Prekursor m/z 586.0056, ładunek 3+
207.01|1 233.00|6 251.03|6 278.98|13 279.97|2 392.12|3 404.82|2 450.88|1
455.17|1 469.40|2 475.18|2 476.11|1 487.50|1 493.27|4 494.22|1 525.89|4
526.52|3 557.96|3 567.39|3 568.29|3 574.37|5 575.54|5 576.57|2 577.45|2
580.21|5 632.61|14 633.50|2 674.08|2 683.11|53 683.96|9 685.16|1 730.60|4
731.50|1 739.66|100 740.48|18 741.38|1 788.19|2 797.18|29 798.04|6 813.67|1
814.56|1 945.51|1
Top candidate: YDITNVLEGIHLIKK
Certainty: firm, 99%
Competing matches: none close
PTMs: none | Calculated mass: 1754.9931 Da | Mass error: +1.1 ppm | Peptide ends: one end was not made by the enzyme
Peaks accounted for: {"632.61": "y11++", "683.11": "y12++", "739.66": "y13++", "797.18": "y14++", "278.98": "b2+", "392.12": "b3+", "493.27": "b4+", "730.60": "y13-H2O++", "580.21": "precursor-H2O+++", "494.22": "b4+ 13C"}

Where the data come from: Experimental condition: run type: standard; material: synthetic tryptic peptide pool. MS/MS on Orbitrap Fusion ETD, fragmentation by CID. Expect fragment mass errors of up to 0.5 m/z. No biological sample was used; the peptides were synthesised.